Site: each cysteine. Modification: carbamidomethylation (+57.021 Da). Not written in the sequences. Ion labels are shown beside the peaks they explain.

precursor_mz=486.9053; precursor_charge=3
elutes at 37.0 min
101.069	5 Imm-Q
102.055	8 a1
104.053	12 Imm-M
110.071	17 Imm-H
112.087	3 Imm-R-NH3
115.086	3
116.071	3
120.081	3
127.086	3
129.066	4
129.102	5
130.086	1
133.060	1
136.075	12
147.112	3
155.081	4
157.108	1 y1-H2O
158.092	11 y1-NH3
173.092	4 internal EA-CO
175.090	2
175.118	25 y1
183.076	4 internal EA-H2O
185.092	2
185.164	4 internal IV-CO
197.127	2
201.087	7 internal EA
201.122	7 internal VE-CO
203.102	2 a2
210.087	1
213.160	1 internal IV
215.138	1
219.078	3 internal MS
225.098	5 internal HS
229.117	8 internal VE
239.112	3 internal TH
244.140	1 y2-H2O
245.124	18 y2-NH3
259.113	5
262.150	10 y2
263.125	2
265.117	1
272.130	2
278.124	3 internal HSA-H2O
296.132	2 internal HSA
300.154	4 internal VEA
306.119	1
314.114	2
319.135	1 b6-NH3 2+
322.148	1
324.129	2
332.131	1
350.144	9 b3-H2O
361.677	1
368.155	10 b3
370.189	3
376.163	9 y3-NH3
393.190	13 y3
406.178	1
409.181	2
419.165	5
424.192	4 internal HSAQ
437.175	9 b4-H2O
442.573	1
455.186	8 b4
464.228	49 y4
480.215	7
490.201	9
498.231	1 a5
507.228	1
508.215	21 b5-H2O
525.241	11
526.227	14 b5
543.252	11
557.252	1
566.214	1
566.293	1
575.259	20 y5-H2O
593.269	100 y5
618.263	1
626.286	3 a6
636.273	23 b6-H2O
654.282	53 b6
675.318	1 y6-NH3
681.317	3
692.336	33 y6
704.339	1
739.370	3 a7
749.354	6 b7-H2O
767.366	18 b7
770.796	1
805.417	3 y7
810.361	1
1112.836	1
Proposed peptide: ETHSAQIVEAMSR [99%]
Modified residues: none
Chemical formula: C59H99N19O22S
Precursor error: +0.5 ppm
Backbone bonds with an ion: 10 of 12
Protein: SSD domain-containing protein (HMPREF9195_00401, A0AA87NNA2)

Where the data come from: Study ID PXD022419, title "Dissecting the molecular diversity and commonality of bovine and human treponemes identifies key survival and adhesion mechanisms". Experimental condition: material: cell pellet. The enzyme used for digestion was trypsin. Measured on Q Exactive.